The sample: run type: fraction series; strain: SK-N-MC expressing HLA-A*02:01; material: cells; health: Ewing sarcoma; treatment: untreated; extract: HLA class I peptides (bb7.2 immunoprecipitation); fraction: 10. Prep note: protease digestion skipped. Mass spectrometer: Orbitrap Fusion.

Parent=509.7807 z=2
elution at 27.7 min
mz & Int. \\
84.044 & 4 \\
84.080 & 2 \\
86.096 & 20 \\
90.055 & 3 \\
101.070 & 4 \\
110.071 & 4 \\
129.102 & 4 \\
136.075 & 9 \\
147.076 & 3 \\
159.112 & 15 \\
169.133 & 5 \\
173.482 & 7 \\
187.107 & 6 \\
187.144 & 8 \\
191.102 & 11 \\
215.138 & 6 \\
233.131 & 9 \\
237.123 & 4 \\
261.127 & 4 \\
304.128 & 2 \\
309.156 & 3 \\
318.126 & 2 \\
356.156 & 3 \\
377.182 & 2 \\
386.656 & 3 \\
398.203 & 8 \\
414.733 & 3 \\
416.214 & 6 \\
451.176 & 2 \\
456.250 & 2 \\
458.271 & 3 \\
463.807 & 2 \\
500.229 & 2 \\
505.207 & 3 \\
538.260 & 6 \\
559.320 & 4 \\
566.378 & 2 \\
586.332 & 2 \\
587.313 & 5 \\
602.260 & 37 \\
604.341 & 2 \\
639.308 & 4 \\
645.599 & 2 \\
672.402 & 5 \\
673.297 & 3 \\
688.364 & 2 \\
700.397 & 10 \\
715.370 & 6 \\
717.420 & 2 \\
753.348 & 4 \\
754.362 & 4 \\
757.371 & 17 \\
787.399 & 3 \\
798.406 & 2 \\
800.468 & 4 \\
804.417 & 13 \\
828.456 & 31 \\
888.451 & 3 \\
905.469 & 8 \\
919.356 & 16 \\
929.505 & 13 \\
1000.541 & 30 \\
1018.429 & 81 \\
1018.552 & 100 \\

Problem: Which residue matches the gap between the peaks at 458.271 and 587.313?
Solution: For a gap of 129.042, the match is glutamate (E), with residue mass 129.043.

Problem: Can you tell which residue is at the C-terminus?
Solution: The residue is alanine (A).

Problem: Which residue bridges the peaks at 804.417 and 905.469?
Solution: Delta = 101.052; match: threonine (T) (residue mass 101.048).

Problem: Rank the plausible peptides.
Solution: ITSREIQTA
Probability correct: 0.99

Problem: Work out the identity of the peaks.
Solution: 84.04 -> E-H2O immonium | 86.10 -> L/I immonium | 90.06 -> y_1 | 101.07 -> Q immonium | 187.14 -> a_2 | 191.10 -> y_2 | 215.14 -> b_2 | 414.73 -> b_7²⁺ | 456.25 -> b_8-H2O²⁺ | 458.27 -> b_4 | 559.32 -> a_5 | 587.31 -> b_5 | 672.40 -> a_6 | 700.40 -> b_6 | 787.40 -> y_7-NH3 | 804.42 -> y_7 | 828.46 -> b_7 | 905.47 -> y_8 | 929.51 -> b_8 | 1018.55 -> prec
Further peaks fit a co-eluting peptide: SVGTAPPNM(+15.99)GA [z=2] - 147.08 -> y_2 | 187.11 -> b_2 | 416.21 -> b_5 | 505.21 -> y_5 | 602.26 -> y_6 | 673.30 -> y_7